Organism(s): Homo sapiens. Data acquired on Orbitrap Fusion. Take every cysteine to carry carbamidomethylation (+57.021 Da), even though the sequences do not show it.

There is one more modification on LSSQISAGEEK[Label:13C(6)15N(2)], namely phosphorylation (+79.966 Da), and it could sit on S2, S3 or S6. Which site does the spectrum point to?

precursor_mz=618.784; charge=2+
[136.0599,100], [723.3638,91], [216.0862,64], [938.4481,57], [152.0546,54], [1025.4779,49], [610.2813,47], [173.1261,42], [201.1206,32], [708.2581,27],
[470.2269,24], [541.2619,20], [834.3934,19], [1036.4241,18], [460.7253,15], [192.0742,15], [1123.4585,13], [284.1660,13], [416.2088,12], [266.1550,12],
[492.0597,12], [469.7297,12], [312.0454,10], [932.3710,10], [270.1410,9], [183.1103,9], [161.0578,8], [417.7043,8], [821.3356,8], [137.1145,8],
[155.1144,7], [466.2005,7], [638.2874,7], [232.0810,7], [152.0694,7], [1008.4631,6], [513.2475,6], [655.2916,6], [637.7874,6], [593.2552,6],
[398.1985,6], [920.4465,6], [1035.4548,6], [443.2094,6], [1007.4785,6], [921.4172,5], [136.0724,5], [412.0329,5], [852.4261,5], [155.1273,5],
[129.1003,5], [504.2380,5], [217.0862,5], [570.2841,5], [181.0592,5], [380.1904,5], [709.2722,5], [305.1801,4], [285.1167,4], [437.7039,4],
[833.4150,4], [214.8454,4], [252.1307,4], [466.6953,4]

The site that agrees with b4 at 416.2088, y6 at 708.2581 and y7 at 821.3356 is S6 and not S3. Supporting ion data: b2 at 201.1206, y6 at 708.2581 and y9 at 1036.4241. Fit: S6, not S2. The site is S6, and the peptide is written LSSQIS[Phospho]AGEEK[Label:13C(6)15N(2)].

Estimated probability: 99%
Annotated peaks:
mz,ion
137.11,y1-18
155.13,y1
173.13,a2
183.11,b2-18
201.12,b2
266.16,y2-18
270.14,b3-18
284.17,y2
398.20,b4-18
416.21,b4
466.20,y8-18(2+)
466.70,y8-17(2+)
469.73,y9-98(2+)
470.23,y4
513.25,y10-98(2+)
541.26,y5
708.26,y6
709.27,y6+i
723.36,y7-98
821.34,y7
932.37,y8-17
938.45,y9-98
1025.48,y10-98
1036.42,y9
1123.46,y10